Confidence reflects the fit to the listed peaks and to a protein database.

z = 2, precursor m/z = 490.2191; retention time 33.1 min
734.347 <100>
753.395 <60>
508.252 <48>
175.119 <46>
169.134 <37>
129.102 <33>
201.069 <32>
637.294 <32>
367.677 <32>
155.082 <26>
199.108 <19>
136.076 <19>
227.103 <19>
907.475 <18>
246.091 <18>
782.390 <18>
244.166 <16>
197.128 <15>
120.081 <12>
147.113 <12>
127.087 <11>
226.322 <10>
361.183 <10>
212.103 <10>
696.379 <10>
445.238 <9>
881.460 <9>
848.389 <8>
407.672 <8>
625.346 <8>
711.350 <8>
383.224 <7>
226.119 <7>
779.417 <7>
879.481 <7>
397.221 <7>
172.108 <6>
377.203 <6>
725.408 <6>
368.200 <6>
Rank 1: MNPEFADR, confident
Calculated mass: 978.4229 Da; Explained intensity: 40%; Cleavages seen: 6 of 7
Fragment ions:
immonium F	120.081
y1	175.119
b2	246.091
y3	361.183
y6^2+	367.677
y4	508.252
y5	637.294
y6	734.347
y7	848.389

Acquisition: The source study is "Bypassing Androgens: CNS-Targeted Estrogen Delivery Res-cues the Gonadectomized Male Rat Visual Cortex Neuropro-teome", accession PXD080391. Species of origin: Rattus norvegicus. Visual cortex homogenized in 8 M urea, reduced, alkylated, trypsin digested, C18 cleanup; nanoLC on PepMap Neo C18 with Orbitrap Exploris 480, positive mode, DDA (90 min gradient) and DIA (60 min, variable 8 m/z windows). Sample conditions: strain: Brown Norway; material: visual cortex. The enzyme used for digestion was trypsin. MS/MS acquired on Orbitrap Exploris 480.